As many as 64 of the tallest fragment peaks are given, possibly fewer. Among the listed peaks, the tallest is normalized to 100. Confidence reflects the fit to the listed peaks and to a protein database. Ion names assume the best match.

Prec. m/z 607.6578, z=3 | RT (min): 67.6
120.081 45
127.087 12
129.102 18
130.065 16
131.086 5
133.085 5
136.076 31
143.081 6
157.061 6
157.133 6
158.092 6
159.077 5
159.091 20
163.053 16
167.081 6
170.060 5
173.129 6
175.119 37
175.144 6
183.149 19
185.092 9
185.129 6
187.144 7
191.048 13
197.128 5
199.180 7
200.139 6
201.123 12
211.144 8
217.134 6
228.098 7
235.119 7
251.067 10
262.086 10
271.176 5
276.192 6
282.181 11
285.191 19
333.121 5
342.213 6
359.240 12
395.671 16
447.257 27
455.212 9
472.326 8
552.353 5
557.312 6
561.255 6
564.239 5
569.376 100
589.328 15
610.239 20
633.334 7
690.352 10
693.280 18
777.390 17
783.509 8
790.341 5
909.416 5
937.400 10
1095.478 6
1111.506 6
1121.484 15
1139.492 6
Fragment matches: y1 +R at 175.119, y3 +AI at 359.240, y4 +I at 472.326, y5 +P at 569.376, y5²⁺ at 285.191, y7 +TI at 783.509, b4 at 564.239, b5 +E at 693.280, b6 +P at 790.341, b6²⁺ at 395.671, b7 +F at 937.400, b9 +TT at 1139.492, y1-NH3 at 158.092, y2-NH3 at 271.176, y3-NH3 at 342.213, y5-NH3 at 552.353, b9-H2O at 1121.484, b9-H2O²⁺ at 561.255, a9 at 1111.506, internal-IA-CO at 157.133, internal-IP-CO at 183.149, internal-IA at 185.129, internal-IP at 211.144, internal-PIA at 282.181, imm F at 120.081, imm Y at 136.076
First choice: YERDEPFTTIPIAIR [99%]
Modified residues: none | Molecular formula: C83H129N21O25 | Calculated mass: 1819.9468 Da | Error: +2.6 ppm | Bonds covered: 10 of 14 | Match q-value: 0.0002 | Protein: ubiquitinyl hydrolase 1 (PTSG_11701, F2TZU7) | Protein positions: 1696-1710 | Protein's organism: Salpingoeca rosetta | Observed mass: 1819.952 Da | Residues the ladder does not order: Y1-D4, A13-I14

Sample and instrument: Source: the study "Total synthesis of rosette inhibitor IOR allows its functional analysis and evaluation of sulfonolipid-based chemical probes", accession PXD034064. The digest was prepared with trypsin.